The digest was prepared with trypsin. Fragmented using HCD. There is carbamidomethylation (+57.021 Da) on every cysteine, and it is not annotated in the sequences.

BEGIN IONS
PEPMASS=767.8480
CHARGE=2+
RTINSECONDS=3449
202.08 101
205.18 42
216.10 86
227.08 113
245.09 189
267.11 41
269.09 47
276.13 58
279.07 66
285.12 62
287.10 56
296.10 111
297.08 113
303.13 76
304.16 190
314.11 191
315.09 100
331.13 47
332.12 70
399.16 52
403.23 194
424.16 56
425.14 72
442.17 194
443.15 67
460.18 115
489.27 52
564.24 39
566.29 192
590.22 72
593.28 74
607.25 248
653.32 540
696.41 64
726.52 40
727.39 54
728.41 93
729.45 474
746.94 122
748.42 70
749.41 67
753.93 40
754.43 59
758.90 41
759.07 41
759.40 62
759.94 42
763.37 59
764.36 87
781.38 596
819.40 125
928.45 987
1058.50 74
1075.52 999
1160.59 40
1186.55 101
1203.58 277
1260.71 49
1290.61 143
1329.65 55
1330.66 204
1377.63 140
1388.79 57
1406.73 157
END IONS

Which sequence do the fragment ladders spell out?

The precursor has m/z 767.8480 and charge 2+, which gives a neutral mass of 1533.681 Da.

y ladder from the C-terminus, baseline water + proton = 19.018:
y2 304.16: +285.14 = a mass that would fit E + R, or V + W
y3 403.23: +99.07 = V
y4 566.29: +163.06 = Y
y5 653.32: +87.03 = S
y6 781.38: +128.06 = Q
y7 928.45: +147.07 = F
y8 1075.52: +147.07 = F
y9 1203.58: +128.06 = Q
y10 1290.61: +87.03 = S
y11 1377.63: +87.02 = S
MH+ minus the last y ion: 157.06 = N with the terminal +43.01

b ladder (N-terminus first), start = proton (1.007):
b2 245.09: +244.08 = a mass that would fit D + E, or M(+15.99) + P
b3 332.12: +87.03 = S
b4 460.18: +128.06 = Q
b5 607.25: +147.07 = F

So far the sequence reads (carb)-NSSQFFQSYV[gap 285.14], with masses in place of the unread parts.

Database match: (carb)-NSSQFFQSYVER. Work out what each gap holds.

Gap 285.14 -> ER (285.144)
Calculated mass 1533.685 Da; observed 1533.681 Da.

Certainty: 99%
Ions assigned: 216.10: SQ internal, 227.08: b2-H2O, 245.09: b2, 276.13: QF internal, 285.12: SSQ-H2O internal, 303.13: SSQ internal, 304.16: y2, 314.11: b3-H2O, 315.09: b3-NH3, 332.12: b3, 403.23: y3, 442.17: b4-H2O, 443.15: b4-NH3, 460.18: b4, 566.29: y4, 590.22: b5-NH3, 593.28: y9-H2O^2, 607.25: b5, 653.32: y5, 763.37: y6-H2O, 764.36: y6-NH3, 781.38: y6, 928.45: y7, 1058.50: y8-NH3, 1075.52: y8, 1186.55: y9-NH3, 1203.58: y9, 1290.61: y10, 1377.63: y11